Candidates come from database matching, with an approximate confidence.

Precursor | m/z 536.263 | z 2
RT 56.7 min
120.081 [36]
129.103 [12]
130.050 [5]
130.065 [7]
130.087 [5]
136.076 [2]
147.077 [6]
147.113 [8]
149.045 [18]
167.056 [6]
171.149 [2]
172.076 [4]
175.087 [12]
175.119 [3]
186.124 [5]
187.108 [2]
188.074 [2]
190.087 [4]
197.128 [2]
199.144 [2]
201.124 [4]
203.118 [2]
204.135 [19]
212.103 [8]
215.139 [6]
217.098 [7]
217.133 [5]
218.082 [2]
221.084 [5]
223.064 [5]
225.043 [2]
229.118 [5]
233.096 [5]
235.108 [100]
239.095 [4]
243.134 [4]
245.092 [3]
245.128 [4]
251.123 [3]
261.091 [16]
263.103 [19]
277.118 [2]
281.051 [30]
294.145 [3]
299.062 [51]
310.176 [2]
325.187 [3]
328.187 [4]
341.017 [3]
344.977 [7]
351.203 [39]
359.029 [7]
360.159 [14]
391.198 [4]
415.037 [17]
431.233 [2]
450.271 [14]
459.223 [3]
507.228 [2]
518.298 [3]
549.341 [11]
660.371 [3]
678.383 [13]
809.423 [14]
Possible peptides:
1. DFMEVVFGK	0.99
PTMs: none
Theoretical neutral mass: 1070.5107 Da
Bond coverage: 7 of 8
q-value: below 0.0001
Protein match: Peroxisomal multifunctional enzyme type 2 (Hsd17b4, P51660)
Location: 693-701
Protein's organism: Mus musculus
Assignments:
120.081 [36] "immonium F"
129.103 [12] "y1-H2O"
130.050 [5] "unknown"
130.065 [7] "unknown"
130.087 [5] "y1-NH3"
136.076 [2] "unknown"
147.077 [6] "unknown"
147.113 [8] "y1"
149.045 [18] "unknown"
167.056 [6] "unknown"
171.149 [2] "int. VV-CO"
172.076 [4] "unknown"
175.087 [12] "unknown"
175.119 [3] "unknown"
186.124 [5] "y2-H2O"
187.108 [2] "y2-NH3"
188.074 [2] "unknown"
190.087 [4] "unknown"
197.128 [2] "unknown"
199.144 [2] "int. VV"
201.124 [4] "int. EV-CO"
203.118 [2] "unknown"
204.135 [19] "y2"
212.103 [8] "unknown"
215.139 [6] "unknown"
217.098 [7] "unknown"
217.133 [5] "unknown"
218.082 [2] "unknown"
221.084 [5] "unknown"
223.064 [5] "unknown"
225.043 [2] "unknown"
229.118 [5] "int. EV"
233.096 [5] "int. ME-CO"
235.108 [100] "a2"
239.095 [4] "unknown"
243.134 [4] "unknown"
245.092 [3] "b2-H2O"
245.128 [4] "unknown"
251.123 [3] "unknown"
261.091 [16] "int. ME"
263.103 [19] "b2"
277.118 [2] "unknown"
281.051 [30] "unknown"
294.145 [3] "unknown"
299.062 [51] "unknown"
310.176 [2] "int. EVV-H2O"
325.187 [3] "unknown"
328.187 [4] "int. EVV"
341.017 [3] "unknown"
344.977 [7] "unknown"
351.203 [39] "y3"
359.029 [7] "unknown"
360.159 [14] "int. MEV"
391.198 [4] "unknown"
415.037 [17] "unknown"
431.233 [2] "unknown"
450.271 [14] "y4"
459.223 [3] "unknown"
507.228 [2] "int. FMEV"
518.298 [3] "unknown"
549.341 [11] "y5"
660.371 [3] "y6-H2O"
678.383 [13] "y6"
809.423 [14] "y7"

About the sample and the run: This one is from Mus musculus. Sample details: material: kidney mitochondrial membranes; genotype: wild type; health: healthy; time: age 4-5 weeks. Cleaved with trypsin. Fragmentation was carried out by HCD, with Q Exactive HF as the instrument.